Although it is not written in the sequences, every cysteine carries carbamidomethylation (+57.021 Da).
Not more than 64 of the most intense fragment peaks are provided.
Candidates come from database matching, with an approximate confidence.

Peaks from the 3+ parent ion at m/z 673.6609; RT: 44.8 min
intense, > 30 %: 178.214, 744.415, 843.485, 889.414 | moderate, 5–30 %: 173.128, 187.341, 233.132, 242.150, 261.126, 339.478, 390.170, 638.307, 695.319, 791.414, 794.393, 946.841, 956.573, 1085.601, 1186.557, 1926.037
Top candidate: IQGEYK[+114.0429]YTQVGPDHNR, fairly confident
PTMs: a diglycine remnant of ubiquitin on K6; Calculated monoisotopic mass: 2017.9606 Da; Error: +0.1 ppm; Share of listed intensity explained: 28%; Bonds covered: 5 of 15; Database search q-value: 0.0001; Protein: ATP-dependent RNA helicase A (DHX9, Q08211); Position in protein: 194-209; Taxon: Homo sapiens
Peak annotations: 638.307 y5, 695.319 y6, 794.393 y7, 1186.557 y10, 889.414 y14^2, 242.150 b2

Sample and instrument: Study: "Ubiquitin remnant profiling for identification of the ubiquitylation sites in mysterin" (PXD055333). The sample derives from Homo sapiens. Sample conditions: strain: HEK293T; material: cells; extract: K-ε-GG ubiquitin remnant peptide enrichment. The proteins had been digested by trypsin. Note that the data were acquired on Orbitrap Fusion Lumos with HCD fragmentation.